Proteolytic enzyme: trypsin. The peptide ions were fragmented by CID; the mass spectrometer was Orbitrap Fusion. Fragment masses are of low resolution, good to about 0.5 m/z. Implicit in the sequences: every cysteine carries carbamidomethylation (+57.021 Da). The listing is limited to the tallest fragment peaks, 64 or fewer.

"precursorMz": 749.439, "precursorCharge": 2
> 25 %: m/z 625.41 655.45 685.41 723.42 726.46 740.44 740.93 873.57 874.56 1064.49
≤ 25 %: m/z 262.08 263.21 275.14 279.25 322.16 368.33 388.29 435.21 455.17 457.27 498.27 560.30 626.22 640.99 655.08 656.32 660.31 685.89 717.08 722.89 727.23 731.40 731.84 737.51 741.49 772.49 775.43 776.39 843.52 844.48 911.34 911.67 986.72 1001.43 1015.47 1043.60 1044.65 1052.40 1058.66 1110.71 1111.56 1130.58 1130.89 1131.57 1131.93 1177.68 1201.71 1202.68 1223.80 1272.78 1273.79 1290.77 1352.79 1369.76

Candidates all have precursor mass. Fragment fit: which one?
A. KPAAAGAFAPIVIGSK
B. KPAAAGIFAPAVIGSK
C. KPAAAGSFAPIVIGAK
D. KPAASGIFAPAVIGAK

Pick D, KPAASGIFAPAVIGAK.

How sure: 99%
Assignments:
275.14  y3
388.29  y4
655.45  y7
726.46  y8
873.57  y9
986.72  y10
1043.60  y11
1130.58  y12
1201.71  y13
1272.78  y14
1369.76  y15
685.41  y15²⁺
368.33  b4
455.17  b5
625.41  b7
772.49  b8
843.52  b9
1110.71  b12
1223.80  b13
640.99  b14²⁺
1352.79  y15-NH3
279.25  b3-H2O
740.44  p-H2O²⁺
626.22  b7 iso1
656.32  y7 iso1
874.56  y9 iso1
1044.65  y11 iso1
1111.56  b12 iso1
1202.68  y13 iso1
1273.79  y14 iso1